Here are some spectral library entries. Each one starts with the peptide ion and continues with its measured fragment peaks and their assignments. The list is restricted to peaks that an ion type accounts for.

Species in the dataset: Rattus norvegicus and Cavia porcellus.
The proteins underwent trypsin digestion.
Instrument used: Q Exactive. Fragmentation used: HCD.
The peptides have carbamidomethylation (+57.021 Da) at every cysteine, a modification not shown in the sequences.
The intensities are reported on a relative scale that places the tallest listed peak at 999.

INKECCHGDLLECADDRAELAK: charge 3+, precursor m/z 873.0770
[218.15, 532] y2
[228.14, 297] b2
[243.15, 250] internal-NK
[331.24, 292] y3
[485.28, 340] b4
[549.21, 285] b9-NH3^2+
[557.73, 515] b9^2+
[687.42, 635] y6
[802.45, 952] y7
[917.48, 384] y8
[988.52, 502] y9
[1114.45, 513] b9
[1131.50, 564] y19^2+
[1148.55, 999] y10
[1227.54, 252] b10
[1259.58, 360] y11-H2O
[1277.59, 877] y11
[1390.68, 461] y12
[1503.76, 319] y13
[1675.82, 317] y15
Probability correct: 0.99